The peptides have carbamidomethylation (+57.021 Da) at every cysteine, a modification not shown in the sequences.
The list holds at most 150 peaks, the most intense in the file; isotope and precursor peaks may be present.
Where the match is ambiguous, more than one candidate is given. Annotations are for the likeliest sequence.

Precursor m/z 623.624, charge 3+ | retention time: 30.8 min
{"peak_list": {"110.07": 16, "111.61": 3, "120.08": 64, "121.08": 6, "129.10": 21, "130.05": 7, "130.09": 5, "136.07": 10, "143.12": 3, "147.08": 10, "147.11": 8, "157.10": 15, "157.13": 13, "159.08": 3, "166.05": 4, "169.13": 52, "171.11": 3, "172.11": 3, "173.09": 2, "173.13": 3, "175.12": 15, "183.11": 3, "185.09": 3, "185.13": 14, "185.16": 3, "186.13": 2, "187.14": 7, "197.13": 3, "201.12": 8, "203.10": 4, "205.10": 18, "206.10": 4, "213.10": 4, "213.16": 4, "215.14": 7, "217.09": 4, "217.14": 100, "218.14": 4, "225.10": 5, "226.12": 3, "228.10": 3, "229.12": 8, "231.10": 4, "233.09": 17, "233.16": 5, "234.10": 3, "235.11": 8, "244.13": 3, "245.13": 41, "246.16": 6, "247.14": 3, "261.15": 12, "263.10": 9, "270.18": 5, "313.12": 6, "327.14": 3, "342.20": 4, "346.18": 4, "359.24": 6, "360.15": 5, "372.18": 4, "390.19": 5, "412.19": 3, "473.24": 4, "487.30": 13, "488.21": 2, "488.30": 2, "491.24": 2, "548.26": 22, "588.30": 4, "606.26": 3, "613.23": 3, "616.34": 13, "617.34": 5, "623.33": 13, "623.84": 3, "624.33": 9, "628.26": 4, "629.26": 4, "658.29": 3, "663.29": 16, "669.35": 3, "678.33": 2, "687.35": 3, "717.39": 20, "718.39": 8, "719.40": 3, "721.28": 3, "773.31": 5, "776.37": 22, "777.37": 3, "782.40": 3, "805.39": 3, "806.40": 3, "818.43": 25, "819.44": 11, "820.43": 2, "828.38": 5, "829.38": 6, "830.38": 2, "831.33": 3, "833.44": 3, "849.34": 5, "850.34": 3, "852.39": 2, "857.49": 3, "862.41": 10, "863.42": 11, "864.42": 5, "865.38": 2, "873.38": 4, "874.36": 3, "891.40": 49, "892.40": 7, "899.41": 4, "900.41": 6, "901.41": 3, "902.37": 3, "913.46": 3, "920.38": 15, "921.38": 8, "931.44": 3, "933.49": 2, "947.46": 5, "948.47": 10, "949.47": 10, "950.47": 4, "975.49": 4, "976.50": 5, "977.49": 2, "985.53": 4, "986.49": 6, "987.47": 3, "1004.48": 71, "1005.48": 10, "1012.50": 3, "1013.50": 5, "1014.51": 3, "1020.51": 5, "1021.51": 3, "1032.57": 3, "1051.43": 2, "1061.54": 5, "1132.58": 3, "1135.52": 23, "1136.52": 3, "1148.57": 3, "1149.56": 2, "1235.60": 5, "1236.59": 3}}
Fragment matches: imm H = 110.07, imm F = 120.08, imm F 13C = 121.08, y1 = 175.12, a2 = 235.11, y2 = 246.16, b2 = 263.10, y3 = 359.24, y4 = 487.30, y4 13C = 488.30, y5 = 616.34, y5 13C = 617.34, y6 = 717.39, y6 13C = 718.39, y6 13C2 = 719.40, b6 = 721.28, y7 = 818.43, y7 13C = 819.44, b7 = 849.34, y15-H2O^2 = 852.39, b8-H2O = 902.37, b8 = 920.38, b8 13C = 921.38, y8 = 949.47, y8 13C = 950.47, y9 = 1020.51, y9 13C = 1021.51, b9 = 1051.43, y10 = 1148.57, y10 13C = 1149.56, y11 = 1235.60, y11 13C = 1236.59
Candidate: FDFSHSQAMTTEQIAR
Confidence: almost certain
Modified residues: none
Molecular formula: C80H121N23O27S
Calculated monoisotopic mass: 1867.8523 Da
Matched intensity: 24%
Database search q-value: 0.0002
Observed mass: 1867.850 Da
Residues the ladder does not order: F1-D2, F3-H5
Likely also present: TMLASLTEANHG, 2+, precursor 622.80. Ions: y2 = 213.10, b2 = 233.09, b3 = 346.18, y8 = 828.38, y9 = 899.41, y10 = 1012.50

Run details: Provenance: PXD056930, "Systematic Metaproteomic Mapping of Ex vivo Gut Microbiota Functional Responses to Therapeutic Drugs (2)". The sample: organism: human gut metagenome; material: feces (ex vivo cultured gut microbiota). Protein digestion was performed with trypsin. Fragmentation: HCD; instrument: Orbitrap Exploris 480.